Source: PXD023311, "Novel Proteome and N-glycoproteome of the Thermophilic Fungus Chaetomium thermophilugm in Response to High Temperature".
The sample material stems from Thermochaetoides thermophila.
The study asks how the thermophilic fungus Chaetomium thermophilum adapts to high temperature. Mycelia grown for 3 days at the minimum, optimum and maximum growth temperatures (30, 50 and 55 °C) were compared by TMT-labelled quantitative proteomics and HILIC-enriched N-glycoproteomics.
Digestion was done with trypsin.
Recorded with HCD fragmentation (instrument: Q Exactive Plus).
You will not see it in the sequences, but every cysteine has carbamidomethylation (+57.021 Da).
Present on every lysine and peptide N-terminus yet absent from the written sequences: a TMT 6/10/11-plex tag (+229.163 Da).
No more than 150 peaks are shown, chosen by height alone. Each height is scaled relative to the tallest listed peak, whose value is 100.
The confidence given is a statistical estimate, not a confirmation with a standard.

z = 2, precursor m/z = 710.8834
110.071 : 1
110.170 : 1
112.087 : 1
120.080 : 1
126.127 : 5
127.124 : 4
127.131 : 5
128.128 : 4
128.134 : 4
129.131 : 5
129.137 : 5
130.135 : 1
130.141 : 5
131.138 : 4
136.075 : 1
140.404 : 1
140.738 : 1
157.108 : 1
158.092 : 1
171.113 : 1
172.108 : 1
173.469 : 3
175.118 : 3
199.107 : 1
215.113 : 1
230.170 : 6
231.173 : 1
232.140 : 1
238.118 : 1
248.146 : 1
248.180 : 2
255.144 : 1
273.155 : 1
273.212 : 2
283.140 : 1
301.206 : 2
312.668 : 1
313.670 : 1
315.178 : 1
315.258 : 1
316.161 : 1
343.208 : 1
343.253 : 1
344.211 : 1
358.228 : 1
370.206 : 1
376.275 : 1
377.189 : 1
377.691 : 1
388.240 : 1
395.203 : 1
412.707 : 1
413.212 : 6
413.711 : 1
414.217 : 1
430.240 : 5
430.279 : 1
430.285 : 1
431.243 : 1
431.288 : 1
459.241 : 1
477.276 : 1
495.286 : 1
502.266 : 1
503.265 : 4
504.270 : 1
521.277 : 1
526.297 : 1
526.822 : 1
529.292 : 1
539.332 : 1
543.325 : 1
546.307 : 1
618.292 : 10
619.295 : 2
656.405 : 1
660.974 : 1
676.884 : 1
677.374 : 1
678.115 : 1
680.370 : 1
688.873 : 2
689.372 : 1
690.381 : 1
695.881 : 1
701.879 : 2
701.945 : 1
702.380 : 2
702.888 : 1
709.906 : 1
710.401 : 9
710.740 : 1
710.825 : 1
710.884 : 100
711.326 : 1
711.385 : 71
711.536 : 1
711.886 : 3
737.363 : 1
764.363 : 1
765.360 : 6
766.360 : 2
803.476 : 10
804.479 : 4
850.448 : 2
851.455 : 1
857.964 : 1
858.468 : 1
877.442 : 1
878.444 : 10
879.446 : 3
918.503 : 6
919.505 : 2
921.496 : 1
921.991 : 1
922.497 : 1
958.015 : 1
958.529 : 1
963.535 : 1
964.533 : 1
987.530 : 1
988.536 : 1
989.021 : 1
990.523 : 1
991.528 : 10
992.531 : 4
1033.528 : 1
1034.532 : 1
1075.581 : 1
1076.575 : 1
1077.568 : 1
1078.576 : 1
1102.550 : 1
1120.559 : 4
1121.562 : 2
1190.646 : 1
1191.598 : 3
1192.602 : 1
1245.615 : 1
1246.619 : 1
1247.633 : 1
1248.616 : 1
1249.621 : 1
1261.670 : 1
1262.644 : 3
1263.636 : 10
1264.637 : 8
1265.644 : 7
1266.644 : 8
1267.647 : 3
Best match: ASDDFLLPTGR (confidence 0.99)
PTMs: only the fixed ones
Mass error: -2.7 ppm
Share of listed intensity explained: 77%
Backbone bonds with an ion: 9 of 10
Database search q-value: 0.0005
Neutral mass: 1419.752 Da
Stretches of unproven order: P8-T9
Assigned peaks:
ion	m/z
y1	175.118
y2	232.140
y4	430.240
y5	543.325
y6	656.405
y7	803.476
y8	918.503
y9	1033.528
y10	1120.559
b1	301.206
b2	388.240
b3	503.265
b4	618.292
b5	765.360
b6	878.444
b7	991.528
y1-H2O	157.108
y1-NH3	158.092
y2-NH3	215.113
y3-H2O	315.178
y3-NH3	316.161
y4-NH3	413.212
y5-NH3	526.297
y10-H2O	1102.550
a1	273.212
a5	737.363
a6	850.448
a7	963.535
parent-H2O++	701.879
parent++	710.884
int PT-CO	171.113
int PT	199.107
Imm-R-NH3	112.087
Imm-F	120.080
whole tag	230.170
reporter ion	126.127
reporter ion	127.124
reporter ion	127.131
reporter ion	128.128
reporter ion	128.134
reporter ion	129.131
reporter ion	129.137
reporter ion	130.135
reporter ion	130.141
reporter ion	131.138
whole tag isotope	231.173
y4-NH3 isotope	414.217
y4 isotope	431.243
b3 isotope	504.270
b4 isotope	619.295
parent-H2O++ isotope	702.380
parent-H2O++ 2nd isotope	702.888
parent++ isotope	711.385
parent++ 2nd isotope	711.886
b5 isotope	766.360
y7 isotope	804.479
a6 isotope	851.455
b6 isotope	879.446
y8 isotope	919.505
a7 isotope	964.533
b7 isotope	992.531
y9 isotope	1034.532
y10 isotope	1121.562